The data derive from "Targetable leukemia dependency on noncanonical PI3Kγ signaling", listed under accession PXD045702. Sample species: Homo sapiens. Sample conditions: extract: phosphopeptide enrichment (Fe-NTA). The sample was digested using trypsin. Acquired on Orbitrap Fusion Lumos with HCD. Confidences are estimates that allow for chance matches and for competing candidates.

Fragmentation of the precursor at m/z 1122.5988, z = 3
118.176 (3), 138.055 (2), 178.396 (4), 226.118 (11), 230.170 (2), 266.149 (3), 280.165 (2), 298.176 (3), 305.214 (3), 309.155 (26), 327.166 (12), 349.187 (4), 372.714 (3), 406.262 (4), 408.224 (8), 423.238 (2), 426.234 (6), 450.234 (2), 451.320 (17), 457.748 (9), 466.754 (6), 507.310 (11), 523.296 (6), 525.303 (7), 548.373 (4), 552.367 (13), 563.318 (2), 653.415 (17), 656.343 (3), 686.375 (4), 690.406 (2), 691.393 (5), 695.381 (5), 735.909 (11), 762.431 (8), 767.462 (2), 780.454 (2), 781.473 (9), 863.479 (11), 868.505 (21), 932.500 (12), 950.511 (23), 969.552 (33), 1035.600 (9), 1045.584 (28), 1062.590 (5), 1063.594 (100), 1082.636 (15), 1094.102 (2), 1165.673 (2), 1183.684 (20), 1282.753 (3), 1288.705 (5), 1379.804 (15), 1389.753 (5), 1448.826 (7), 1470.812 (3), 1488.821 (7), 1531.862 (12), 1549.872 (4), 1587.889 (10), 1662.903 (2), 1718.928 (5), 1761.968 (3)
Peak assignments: 451.320 y1+ +K(tmtpro) | 552.367 y2+ +T | 653.415 y3+ +T | 781.473 y4+ +Q | 868.505 y5+ +S | 969.552 y6+ +T | 1082.636 y7+ +L | 1183.684 y8+ +T | 1282.753 y9+ +V | 1379.804 y10+ +P | 690.406 y10++ | 406.262 b1+ +(tmtpro)-T | 507.310 b2+ +T | 691.393 b4+ +PS | 762.431 b5+ +A | 863.479 b6+ +T | 950.511 b7+ +S | 1063.594 b8+ +L | 1288.705 b10+ +PQ | 1389.753 b11+ +T | 1488.821 b12+ +V | 1587.889 b13+ +V | 1718.928 b14+ +M | 1165.673 y8-H2O+ | 1448.826 y11-H3PO4+ | 1549.872 y12-H3PO4+ | 932.500 b7-H2O+ | 1045.584 b8-H2O+ | 1470.812 b12-H2O+ | 1035.600 a8+ | 226.118 internal PQ | 280.165 internal SLP-H2O | 298.176 internal SLP | 309.155 internal PQT-H2O | 327.166 internal PQT | 426.234 internal SLPQ | 525.303 internal PQTVV | 656.343 internal PQTVVM | 305.214 cleaved tag
Best hit: (tmtpro)-TTPSATSLPQTVVMTS(ph)PVTLTSQTTK(tmtpro)
Posterior probability: 0.98
Modifications: a TMTpro tag on the N-terminus, phosphorylation on S16 and a TMTpro tag on K26
Elemental formula: C130[13C]14H248N31[15N]4O51PS
Monoisotopic mass: 3364.7698 Da
Mass error: +1.4 ppm
Cleavages seen: 22 of 25
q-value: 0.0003
From protein: Cyclic AMP-dependent transcription factor ATF-1 (ATF1, P18846)
Taxon: Homo sapiens
Observed mass: 3364.775 Da